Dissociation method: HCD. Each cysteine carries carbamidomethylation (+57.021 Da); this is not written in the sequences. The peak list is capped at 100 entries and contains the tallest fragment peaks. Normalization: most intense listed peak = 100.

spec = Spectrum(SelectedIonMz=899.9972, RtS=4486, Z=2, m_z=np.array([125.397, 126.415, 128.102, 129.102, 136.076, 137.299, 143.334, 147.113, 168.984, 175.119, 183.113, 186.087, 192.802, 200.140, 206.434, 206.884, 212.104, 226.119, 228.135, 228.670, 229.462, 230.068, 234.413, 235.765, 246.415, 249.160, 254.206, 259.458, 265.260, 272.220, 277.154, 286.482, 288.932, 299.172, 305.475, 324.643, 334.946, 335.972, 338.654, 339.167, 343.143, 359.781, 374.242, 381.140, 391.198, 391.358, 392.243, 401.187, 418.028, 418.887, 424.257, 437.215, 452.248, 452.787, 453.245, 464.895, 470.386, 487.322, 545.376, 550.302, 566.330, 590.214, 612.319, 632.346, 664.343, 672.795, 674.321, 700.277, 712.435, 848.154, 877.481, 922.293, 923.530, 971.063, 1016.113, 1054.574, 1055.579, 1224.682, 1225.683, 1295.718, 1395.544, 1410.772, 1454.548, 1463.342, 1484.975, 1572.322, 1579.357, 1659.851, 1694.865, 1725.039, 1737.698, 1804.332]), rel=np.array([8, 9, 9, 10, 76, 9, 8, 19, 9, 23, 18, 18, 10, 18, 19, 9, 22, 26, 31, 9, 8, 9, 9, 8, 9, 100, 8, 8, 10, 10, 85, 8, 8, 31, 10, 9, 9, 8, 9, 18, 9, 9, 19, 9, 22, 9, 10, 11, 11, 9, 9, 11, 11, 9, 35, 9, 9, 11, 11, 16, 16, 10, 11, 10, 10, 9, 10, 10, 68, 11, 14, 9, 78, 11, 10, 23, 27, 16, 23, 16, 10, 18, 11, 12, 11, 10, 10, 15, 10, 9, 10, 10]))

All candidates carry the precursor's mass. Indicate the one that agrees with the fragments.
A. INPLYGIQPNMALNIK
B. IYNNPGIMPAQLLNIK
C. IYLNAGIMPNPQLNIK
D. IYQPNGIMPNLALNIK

Candidate C: IYLNAGIMPNPQLNIK. Ion matches (b and y): 4 for A, 5 for B, 10 for C and 4 for D.

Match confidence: 0.99
Peak identities: 129.102 (y1-H2O) | 136.076 (imm Y) | 147.113 (y1) | 249.160 (a2) | 277.154 (b2) | 299.172 (int LNA) | 343.143 (int MPN) | 374.242 (y3) | 391.198 (int YLN) | 437.215 (int PNPQ) | 453.245 (int NPQL) | 487.322 (y4) | 550.302 (int PNPQL) | 566.330 (int PQLNI) | 632.346 (b6) | 664.343 (int PNPQLN) | 712.435 (y6) | 923.530 (y8) | 1054.574 (y9) | 1055.579 (y9 isotope) | 1224.682 (y11) | 1225.683 (y11 isotope) | 1295.718 (y12)